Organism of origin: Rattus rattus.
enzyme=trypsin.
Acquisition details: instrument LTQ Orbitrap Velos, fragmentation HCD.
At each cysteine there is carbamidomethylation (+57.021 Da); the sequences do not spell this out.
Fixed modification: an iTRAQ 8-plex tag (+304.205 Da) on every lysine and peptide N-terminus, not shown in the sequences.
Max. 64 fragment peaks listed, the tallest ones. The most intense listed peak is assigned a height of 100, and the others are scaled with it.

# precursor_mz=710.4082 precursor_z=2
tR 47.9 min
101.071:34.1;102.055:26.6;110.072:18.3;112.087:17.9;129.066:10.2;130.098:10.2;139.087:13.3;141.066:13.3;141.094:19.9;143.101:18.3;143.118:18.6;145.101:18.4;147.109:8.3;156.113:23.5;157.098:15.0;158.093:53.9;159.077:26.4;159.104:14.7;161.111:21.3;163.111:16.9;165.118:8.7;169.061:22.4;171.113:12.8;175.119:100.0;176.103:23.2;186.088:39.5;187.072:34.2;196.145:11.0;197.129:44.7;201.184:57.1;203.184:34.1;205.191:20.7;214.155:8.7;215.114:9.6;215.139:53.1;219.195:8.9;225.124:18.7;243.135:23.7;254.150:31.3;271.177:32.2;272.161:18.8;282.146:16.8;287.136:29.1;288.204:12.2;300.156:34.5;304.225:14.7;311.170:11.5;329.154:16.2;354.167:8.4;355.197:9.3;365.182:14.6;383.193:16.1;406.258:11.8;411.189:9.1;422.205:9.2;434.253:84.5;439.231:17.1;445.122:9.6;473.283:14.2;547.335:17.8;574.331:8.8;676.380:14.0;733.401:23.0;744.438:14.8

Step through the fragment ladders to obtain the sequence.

The precursor ion (m/z 710.4082, charge 2+) has a neutral mass of 1418.802 Da.

Series: y; read from: C-terminus; start: water plus a proton (19.018):
y1 175.119: +156.101 = R
y2 288.204: +113.085 = L/I
y4 473.283: +185.079 = possibly A + N, or G + Q (order not shown)
y5 574.331: +101.048 = T
y7 744.438: +170.107 = possibly A + V, or G + L/I (order not shown)
Mass difference, last y ion to MH+: 675.37 = an unread stretch

b ions read from the N-terminal end; the starting point is a proton (1.007):
b1 434.253: +433.246 = E with the terminal +304.21
b2 547.335: +113.082 = L/I
b3 676.380: +129.045 = E
b4 733.401: +57.021 = G

Across the two ladders, b 733.401 to the complement of y 574.331: 113.08 = L/I

These steps get as far as ELEGLT[185.079 Da]LR, leaving the gaps open. Mass does not tell L from I, so L stands for either.

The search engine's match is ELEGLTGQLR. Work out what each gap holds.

185.079: GQ, 185.080 by calculation
Peptide mass: 1418.804 Da (calculated).

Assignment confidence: almost certain, 99%
Interpreted peaks: [(101.071, "imm(Q)"), (102.055, "imm(E)"), (112.087, "imm(R-NH3)"), (158.093, "y1-NH3"), (175.119, "y1"), (254.150, "internal-GLT-H2O"), (271.177, "y2-NH3"), (272.161, "internal-GLT"), (282.146, "internal-LEG-H2O"), (287.136, "internal-TGQ"), (288.204, "y2"), (300.156, "internal-LEG"), (406.258, "a1"), (434.253, "b1"), (473.283, "y4"), (547.335, "b2"), (574.331, "y5"), (676.380, "b3"), (733.401, "b4"), (744.438, "y7")]